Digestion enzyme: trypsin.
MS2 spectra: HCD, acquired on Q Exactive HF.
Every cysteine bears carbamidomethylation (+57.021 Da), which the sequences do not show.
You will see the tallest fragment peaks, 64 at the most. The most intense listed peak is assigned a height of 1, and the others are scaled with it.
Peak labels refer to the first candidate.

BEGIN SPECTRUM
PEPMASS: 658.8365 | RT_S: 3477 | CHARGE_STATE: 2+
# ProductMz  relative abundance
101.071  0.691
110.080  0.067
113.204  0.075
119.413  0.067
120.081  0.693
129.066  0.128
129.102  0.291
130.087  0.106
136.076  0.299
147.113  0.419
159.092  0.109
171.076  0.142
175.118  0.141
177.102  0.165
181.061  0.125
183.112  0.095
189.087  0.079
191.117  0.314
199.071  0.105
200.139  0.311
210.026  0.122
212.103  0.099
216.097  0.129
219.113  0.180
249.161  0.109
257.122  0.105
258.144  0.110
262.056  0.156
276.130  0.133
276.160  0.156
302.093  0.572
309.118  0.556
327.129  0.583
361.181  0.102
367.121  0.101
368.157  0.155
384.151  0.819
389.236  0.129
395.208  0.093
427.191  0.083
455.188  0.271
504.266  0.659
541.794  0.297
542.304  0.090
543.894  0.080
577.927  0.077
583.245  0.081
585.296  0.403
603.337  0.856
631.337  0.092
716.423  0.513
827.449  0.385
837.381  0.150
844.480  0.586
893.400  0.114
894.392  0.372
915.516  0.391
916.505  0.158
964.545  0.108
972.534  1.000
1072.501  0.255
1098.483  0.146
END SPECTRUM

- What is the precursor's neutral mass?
  Taking the proton mass 1.00728 off the m/z and then multiplying by 2 gives 1315.658 Da.

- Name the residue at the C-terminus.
  K, that is, lysine.

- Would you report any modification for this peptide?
  No.

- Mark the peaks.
  972.53 is y9; 603.34 is y5; 384.15 is b4-H2O; 101.07 is imm. Q; 504.27 is y4; 844.48 is y7; 327.13 is b3-H2O; 716.42 is y6; 147.11 is y1; 915.52 is y8; 827.45 is y7-NH3; 541.79 is y10-H2O++; 129.10 is y1-H2O; 455.19 is b5-H2O; 276.16 is y2; 389.24 is y3; 216.10 is int. SQ; 129.07 is int. GA; 258.14 is y2-H2O; 130.09 is y1-NH3; 199.07 is b2-H2O; 257.12 is int. QGA; 583.25 is b6-H2O; 189.09 is a2

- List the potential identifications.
  ESQGAQIVDLEK
Conf.: confident
Other contenders: n/a

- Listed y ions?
  y1, y2, y3, y4, y5, y6, y7, y8 and y9.